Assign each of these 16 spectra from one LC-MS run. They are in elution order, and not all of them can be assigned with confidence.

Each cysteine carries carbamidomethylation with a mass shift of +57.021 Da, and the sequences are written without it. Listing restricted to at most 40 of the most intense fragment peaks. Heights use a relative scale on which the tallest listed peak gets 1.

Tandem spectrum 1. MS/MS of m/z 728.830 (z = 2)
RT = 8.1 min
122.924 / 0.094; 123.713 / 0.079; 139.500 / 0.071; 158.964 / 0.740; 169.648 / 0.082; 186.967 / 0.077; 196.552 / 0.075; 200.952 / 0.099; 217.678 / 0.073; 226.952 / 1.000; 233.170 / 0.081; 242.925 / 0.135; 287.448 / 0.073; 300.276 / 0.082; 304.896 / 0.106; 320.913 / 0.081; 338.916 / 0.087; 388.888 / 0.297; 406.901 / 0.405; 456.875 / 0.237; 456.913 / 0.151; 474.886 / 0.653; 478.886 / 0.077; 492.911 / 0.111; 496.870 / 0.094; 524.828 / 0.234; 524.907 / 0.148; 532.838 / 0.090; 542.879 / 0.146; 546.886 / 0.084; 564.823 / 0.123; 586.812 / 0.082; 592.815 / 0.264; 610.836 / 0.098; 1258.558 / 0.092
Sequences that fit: none found

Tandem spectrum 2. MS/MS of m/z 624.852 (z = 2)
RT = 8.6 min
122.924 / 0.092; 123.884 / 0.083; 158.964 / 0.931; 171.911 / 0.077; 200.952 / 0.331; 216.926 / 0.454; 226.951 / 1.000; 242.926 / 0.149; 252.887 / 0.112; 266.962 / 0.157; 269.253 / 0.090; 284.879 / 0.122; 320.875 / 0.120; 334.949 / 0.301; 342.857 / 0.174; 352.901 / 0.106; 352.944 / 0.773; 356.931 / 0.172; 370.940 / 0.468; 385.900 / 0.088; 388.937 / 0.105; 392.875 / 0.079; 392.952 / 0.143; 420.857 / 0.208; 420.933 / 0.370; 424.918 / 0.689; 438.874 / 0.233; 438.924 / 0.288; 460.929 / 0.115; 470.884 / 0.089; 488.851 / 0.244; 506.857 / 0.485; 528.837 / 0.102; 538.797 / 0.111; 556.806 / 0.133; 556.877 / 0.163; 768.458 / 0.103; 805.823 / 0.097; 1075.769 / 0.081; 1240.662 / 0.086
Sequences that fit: none found

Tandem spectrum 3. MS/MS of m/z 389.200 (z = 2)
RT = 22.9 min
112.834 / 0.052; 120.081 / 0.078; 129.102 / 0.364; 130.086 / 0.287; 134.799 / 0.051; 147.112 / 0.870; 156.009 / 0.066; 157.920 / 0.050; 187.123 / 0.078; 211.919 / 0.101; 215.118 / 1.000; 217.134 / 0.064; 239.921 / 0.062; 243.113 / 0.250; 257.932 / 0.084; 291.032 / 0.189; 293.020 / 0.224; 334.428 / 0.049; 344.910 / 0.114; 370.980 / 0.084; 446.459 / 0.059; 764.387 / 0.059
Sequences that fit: none found

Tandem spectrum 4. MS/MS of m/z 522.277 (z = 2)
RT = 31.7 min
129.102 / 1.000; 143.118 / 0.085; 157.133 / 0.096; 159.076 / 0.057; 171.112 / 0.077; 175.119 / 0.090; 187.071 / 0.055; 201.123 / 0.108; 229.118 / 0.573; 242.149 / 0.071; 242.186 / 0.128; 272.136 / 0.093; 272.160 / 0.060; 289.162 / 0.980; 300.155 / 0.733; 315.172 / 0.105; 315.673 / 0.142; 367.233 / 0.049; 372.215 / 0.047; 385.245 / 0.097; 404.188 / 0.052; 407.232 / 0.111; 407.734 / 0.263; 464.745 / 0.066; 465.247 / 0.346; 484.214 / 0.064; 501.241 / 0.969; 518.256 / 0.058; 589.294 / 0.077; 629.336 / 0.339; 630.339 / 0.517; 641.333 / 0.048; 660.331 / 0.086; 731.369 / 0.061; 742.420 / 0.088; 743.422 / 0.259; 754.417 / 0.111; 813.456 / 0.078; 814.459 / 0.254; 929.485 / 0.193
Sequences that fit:
#1 GLAAAAAGENAK	0.90
Monoisotopic mass: 1042.5407 Da | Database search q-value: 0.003
Ion assignments: y5 518.256, y6 589.294, y7 660.331, y8 731.369, b2 171.112, b3 242.149, y1-H2O 129.102, y2-NH3 201.123, a2 143.118
Probably co-isolated: LNALKPDNR (2+), giving y1 175.119, y2 289.162, y3 404.188, y4 501.241, y5 629.336, y6 742.420, y7 813.456

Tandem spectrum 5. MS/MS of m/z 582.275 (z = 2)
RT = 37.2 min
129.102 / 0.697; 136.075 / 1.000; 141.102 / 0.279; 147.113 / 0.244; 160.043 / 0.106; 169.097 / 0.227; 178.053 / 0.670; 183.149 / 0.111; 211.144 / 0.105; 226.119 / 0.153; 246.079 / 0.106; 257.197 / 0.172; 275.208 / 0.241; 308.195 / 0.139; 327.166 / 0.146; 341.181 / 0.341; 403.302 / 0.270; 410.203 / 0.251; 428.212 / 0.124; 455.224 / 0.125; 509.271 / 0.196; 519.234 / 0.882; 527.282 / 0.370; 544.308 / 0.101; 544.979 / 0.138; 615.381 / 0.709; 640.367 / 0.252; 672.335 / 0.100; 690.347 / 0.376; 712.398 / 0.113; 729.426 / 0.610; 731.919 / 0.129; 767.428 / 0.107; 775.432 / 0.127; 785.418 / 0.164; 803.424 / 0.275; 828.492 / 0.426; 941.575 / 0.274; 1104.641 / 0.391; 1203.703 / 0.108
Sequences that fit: no peptide assigned
A peptide near this m/z would explain some peaks: IPAGTTVYLVNPDKKK (3+), giving y1 147.113, b2 211.144, y2 275.208, y3 403.302, y5 615.381, b7 640.367, y6 729.426, y7 828.492, y8 941.575, y9 1104.641, y10 1203.703

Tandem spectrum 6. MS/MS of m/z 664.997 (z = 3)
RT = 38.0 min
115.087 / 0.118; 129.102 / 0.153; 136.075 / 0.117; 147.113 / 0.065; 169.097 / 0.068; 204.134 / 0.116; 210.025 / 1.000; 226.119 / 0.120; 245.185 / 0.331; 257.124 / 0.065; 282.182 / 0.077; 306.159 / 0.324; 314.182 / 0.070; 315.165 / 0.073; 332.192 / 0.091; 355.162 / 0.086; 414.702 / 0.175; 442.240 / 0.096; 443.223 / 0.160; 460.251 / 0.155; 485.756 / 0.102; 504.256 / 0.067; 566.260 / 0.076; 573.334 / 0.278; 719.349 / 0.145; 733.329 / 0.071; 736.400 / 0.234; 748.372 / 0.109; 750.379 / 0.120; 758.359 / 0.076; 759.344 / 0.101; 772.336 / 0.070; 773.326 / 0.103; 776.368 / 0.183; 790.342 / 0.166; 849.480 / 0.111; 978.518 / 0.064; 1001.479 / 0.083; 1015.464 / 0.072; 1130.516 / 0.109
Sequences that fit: not identified

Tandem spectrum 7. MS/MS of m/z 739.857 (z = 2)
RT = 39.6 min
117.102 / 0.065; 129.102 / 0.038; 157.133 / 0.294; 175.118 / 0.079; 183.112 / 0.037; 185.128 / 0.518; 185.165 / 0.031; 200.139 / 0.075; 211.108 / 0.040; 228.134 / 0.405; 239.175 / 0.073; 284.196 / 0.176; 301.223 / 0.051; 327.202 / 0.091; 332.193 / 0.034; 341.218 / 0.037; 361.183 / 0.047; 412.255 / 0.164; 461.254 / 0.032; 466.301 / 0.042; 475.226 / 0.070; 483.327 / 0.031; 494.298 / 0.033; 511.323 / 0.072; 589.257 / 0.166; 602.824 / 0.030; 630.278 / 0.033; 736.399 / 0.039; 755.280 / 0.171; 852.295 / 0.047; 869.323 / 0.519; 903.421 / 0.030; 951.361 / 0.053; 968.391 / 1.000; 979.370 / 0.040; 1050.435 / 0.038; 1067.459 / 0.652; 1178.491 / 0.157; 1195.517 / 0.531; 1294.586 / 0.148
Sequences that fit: no confident match

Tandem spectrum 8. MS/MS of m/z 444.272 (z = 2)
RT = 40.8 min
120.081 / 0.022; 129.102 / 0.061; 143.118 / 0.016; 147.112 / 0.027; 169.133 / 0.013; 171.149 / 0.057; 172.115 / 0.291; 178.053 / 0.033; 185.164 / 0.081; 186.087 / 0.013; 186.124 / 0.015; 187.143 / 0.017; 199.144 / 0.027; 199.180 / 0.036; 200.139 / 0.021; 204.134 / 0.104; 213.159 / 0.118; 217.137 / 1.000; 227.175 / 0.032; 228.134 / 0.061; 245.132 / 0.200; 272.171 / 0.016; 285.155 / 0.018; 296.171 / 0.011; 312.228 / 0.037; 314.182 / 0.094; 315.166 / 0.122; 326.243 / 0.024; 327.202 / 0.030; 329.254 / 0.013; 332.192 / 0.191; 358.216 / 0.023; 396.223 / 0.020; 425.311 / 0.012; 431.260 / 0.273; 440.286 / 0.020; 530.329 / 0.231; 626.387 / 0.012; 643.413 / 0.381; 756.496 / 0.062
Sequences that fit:
#1 MLIVNLGK	0.95
Monoisotopic mass: 886.5310 Da | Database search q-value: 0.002
Ion assignments: y1 147.112, y2 204.134, y4 431.260, y5 530.329, y6 643.413, y7 756.496, b2 245.132, b3 358.216, y1-H2O 129.102, y2-H2O 186.124, y6-NH3 626.387, a2 217.137, internal IV-CO 185.164, internal LI-CO 199.180, internal NL-CO 200.139, internal IV 213.159, internal LI 227.175, internal NL 228.134, internal NLG 285.155, internal LIV 326.243, internal IVN 327.202, internal LIVN 440.286

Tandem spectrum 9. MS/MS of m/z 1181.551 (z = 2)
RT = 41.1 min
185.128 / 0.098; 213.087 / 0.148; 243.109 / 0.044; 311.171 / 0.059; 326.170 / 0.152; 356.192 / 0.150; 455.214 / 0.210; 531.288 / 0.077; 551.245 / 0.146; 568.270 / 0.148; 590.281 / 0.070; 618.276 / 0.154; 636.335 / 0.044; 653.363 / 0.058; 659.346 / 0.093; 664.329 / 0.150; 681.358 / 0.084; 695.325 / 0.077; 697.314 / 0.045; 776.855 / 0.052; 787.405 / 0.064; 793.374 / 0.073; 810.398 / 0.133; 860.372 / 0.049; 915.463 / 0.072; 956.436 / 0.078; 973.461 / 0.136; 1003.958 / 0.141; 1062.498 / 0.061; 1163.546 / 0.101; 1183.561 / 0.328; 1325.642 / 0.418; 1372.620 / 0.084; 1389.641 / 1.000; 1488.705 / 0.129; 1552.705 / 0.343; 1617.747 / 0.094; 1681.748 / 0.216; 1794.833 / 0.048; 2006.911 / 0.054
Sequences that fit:
#1 LQNPDNKAFAQM(+15.99)FQM(+15.99)NYAAK	0.30
#2 other	0.70
Ion assignments: y13 1552.705, y13++ 776.855, y15 1794.833, y17 2006.911, y17++ 1003.958, b3 356.192, b5 568.270, b7 810.398, b5-NH3 551.245, b7-NH3 793.374

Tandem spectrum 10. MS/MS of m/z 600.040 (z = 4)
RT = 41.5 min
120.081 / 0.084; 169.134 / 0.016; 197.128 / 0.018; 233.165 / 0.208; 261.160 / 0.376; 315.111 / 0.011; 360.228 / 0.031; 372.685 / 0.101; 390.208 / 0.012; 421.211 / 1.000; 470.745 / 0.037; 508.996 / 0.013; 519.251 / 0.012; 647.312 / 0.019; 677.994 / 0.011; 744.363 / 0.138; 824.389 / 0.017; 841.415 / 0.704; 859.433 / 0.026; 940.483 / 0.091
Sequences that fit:
#1 MLNVWSHPESYVLPPEEQGGK	0.60
#2 other	0.40
Ion assignments: y3 261.160, y6 647.312, y7 744.363, y7++ 372.685, y8 841.415, y8++ 421.211, y8-NH3 824.389

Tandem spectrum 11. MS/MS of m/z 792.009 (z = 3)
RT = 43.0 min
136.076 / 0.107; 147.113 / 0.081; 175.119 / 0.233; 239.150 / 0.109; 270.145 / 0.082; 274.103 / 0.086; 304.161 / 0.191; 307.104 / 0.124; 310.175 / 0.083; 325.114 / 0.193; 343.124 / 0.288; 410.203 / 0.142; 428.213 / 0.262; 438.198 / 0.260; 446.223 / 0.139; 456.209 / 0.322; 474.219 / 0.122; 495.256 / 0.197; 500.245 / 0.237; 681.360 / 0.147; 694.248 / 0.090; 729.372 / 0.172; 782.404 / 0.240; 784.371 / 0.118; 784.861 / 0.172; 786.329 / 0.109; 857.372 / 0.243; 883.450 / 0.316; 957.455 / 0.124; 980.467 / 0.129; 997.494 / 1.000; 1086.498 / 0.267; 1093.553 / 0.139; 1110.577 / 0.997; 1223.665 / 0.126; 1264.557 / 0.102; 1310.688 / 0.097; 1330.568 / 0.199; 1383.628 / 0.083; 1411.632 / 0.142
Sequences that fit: no peptide assigned
A peptide near this m/z would explain some peaks: EGSSIINTTSVNAYK (2+), giving y1 147.113, b3 274.103, y2 310.175, b5 474.219, y4 495.256, y6 681.360, y7 782.404, y8 883.450, y9 997.494, y10 1110.577, y11 1223.665, y12 1310.688

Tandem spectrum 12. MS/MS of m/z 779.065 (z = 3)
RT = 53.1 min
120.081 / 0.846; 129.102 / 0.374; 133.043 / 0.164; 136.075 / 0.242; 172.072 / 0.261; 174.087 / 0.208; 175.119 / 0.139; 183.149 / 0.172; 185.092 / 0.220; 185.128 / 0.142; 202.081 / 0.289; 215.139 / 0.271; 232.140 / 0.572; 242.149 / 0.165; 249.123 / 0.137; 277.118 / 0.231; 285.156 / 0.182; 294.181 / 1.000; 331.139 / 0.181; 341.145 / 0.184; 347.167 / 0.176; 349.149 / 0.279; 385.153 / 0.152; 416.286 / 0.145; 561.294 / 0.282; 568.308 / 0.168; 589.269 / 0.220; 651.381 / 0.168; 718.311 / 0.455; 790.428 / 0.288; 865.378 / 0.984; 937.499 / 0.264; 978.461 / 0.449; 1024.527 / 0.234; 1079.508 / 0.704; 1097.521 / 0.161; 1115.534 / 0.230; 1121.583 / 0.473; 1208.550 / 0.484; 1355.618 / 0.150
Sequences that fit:
#1 ELQEFKPAGDVPSFTSADLGVK	0.90
Monoisotopic mass: 2334.1743 Da | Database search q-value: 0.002
Ion assignments: y4 416.286, y8 790.428, y9 937.499, y10 1024.527, y11 1121.583, y11++ 561.294, b10 1115.534, y1-H2O 129.102, b10-H2O 1097.521, a2 215.139, internal PAGD 341.145, imm. F 120.081

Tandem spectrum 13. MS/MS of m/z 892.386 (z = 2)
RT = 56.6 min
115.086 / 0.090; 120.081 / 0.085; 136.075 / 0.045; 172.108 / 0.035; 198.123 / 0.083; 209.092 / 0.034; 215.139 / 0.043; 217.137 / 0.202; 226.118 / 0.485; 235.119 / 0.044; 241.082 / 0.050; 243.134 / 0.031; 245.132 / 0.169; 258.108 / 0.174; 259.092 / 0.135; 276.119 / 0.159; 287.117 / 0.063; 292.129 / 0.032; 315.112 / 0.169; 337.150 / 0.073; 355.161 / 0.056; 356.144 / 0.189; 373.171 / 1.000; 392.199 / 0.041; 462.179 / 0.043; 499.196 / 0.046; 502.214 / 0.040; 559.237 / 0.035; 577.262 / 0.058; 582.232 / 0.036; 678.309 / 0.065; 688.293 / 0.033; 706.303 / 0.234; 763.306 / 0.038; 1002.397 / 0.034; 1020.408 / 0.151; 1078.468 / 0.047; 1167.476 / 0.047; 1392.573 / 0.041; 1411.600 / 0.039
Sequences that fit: unassigned

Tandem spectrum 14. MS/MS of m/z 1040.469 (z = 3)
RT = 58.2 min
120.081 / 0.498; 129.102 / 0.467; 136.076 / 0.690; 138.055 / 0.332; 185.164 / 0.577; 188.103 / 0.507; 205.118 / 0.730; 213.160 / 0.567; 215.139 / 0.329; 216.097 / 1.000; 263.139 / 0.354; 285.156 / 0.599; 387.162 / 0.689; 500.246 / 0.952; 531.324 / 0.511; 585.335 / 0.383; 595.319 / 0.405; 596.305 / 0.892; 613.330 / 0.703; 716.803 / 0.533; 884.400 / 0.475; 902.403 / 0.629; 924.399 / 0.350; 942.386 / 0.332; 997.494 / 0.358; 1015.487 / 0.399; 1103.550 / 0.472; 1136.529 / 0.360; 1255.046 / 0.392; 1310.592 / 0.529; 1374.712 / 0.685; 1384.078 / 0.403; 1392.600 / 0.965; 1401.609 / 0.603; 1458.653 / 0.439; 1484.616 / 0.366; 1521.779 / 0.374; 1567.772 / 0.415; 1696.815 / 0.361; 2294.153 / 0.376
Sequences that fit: unidentified

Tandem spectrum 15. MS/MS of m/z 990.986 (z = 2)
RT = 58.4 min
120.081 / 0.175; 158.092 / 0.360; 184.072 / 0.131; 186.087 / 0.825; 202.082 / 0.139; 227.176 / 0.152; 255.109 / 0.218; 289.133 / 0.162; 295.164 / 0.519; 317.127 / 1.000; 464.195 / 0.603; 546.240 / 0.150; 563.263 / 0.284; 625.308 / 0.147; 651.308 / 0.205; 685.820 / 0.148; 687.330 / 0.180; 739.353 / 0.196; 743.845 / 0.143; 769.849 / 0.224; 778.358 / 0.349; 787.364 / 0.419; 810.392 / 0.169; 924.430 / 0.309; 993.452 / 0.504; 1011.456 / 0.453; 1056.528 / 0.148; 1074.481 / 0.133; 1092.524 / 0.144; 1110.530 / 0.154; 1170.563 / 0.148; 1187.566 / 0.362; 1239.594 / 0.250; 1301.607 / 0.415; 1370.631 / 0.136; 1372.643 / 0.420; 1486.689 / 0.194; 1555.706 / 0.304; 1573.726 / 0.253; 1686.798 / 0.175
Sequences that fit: unassigned

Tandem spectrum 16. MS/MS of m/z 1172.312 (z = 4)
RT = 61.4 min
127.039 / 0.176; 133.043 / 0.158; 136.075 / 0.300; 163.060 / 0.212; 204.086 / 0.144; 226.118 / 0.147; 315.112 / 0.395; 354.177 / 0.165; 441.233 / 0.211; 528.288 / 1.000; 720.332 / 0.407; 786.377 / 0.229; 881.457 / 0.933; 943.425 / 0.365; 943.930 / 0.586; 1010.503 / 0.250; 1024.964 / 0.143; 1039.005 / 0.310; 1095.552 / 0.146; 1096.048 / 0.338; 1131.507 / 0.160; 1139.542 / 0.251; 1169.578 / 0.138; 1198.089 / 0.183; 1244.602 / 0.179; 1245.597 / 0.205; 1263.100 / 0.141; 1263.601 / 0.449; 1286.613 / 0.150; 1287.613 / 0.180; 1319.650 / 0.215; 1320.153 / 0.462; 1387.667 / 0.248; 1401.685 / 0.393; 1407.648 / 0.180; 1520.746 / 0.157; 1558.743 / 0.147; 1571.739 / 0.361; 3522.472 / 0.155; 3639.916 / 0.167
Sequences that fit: unassigned

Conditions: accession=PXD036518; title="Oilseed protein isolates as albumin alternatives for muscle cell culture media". Digestion was done with trypsin. Precursors were fragmented using HCD; instrument: Orbitrap Exploris 480.